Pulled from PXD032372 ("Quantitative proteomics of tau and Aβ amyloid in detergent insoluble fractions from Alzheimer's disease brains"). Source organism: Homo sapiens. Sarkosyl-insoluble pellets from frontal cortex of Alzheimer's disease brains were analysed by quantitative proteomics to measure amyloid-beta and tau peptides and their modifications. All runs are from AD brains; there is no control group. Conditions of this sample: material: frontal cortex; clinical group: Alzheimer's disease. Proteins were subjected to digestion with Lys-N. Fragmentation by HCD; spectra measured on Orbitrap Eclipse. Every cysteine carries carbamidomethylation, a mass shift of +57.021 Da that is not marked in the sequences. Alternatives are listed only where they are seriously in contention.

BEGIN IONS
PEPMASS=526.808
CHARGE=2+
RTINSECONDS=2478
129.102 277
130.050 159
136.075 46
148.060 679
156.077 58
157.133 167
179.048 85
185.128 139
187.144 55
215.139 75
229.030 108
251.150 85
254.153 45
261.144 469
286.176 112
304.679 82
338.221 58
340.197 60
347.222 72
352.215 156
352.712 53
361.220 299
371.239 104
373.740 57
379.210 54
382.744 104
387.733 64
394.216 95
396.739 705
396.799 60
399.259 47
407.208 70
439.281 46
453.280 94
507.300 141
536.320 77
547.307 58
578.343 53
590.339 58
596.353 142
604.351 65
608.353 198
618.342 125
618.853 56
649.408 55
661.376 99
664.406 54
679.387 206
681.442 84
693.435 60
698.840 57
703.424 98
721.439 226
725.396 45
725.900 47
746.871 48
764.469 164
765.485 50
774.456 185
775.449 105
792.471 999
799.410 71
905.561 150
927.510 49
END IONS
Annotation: 148.060 -> y1+, 261.144 -> y2+, 394.216 -> b3+, 507.300 -> b4+, 254.153 -> b4++, 608.353 -> b5+, 304.679 -> b5++, 721.439 -> b6+, 361.220 -> b6++, 792.471 -> b7+, 396.739 -> b7++, 905.561 -> b8+, 453.280 -> b8++, 130.050 -> y1-H2O+, 590.339 -> b5-H2O+, 703.424 -> b6-H2O+, 352.215 -> b6-H2O++, 352.712 -> b6-NH3++, 774.456 -> b7-H2O+, 775.449 -> b7-NH3+, 387.733 -> b7-H2O++, 693.435 -> a6+, 157.133 -> int(LA-CO), 185.128 -> int(LA), 187.144 -> int(IT-CO), 215.139 -> int(IT), 251.150 -> int(HI), 286.176 -> int(TLA), 379.210 -> int(QHI), 399.259 -> int(ITLA)
Top candidate: KQHITLALE (0.99)
Modifications: none
Elemental formula: C47H81N13O14
Theoretical neutral mass: 1051.6026 Da
Backbone bonds with an ion: 6 of 8
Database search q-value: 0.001
Protein: MICOS complex subunit MIC60 (IMMT, Q16891)
Protein positions: 427-435
Species: Homo sapiens
Precursor neutral mass: 1051.601 Da